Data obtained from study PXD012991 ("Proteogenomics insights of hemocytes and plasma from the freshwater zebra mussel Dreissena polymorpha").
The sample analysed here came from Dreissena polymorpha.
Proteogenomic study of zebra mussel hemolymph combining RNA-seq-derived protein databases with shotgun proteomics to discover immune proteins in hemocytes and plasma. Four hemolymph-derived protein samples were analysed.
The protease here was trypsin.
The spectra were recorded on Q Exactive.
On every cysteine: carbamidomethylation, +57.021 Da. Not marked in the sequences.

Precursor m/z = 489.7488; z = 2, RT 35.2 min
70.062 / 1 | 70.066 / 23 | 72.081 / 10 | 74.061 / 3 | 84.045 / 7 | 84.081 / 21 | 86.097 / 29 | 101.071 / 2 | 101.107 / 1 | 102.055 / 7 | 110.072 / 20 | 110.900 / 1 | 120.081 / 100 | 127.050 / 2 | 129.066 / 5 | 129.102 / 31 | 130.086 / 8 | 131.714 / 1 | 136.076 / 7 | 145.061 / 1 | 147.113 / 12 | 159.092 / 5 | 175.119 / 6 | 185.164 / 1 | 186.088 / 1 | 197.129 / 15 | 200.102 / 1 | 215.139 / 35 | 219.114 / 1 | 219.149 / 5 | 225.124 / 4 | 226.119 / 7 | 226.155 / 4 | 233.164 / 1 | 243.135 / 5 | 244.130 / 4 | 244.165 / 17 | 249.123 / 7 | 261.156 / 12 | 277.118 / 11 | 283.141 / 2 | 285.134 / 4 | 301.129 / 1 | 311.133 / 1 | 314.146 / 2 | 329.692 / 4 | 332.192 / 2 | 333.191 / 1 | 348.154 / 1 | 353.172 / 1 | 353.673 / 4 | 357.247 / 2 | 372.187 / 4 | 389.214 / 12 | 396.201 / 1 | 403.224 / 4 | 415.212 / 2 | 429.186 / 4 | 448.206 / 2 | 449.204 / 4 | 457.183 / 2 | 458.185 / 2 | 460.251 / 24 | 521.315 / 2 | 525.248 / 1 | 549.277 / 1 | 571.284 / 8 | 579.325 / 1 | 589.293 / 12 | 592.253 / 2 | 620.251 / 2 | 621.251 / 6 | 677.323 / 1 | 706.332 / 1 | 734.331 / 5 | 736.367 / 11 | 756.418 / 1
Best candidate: ELFEAGANK, probability 0.99
Modified residues: none
Chemical formula: C43H67N11O15
Calculated monoisotopic mass: 977.4818 Da
Explained intensity: 65%
Backbone bonds with an ion: 7 of 8
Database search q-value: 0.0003
Species: Dreissena polymorpha
Residues whose order the peaks leave open: E1-L2
Interpreted peaks: y1 at 147.113 | y2 at 261.156 | y3 at 332.192 | y4 at 389.214 | y5 at 460.251 | y6 at 589.293 | y7 at 736.367 | b2 at 243.135 | y1-H2O at 129.102 | y1-NH3 at 130.086 | y2-NH3 at 244.130 | y6-H2O at 571.284 | b2-H2O at 225.124 | a1 at 102.055 | a2 at 215.139 | internal AG-CO at 101.071 | internal AG at 129.066 | internal AN at 186.088 | internal AGA at 200.102 | internal FE-CO at 249.123 | internal FE at 277.118 | internal AGAN at 314.146 | internal FEA at 348.154 | immonium E-H2O at 84.045 | immonium K-NH3 at 84.081 | immonium L/I at 86.097 | immonium K at 101.107 | immonium F at 120.081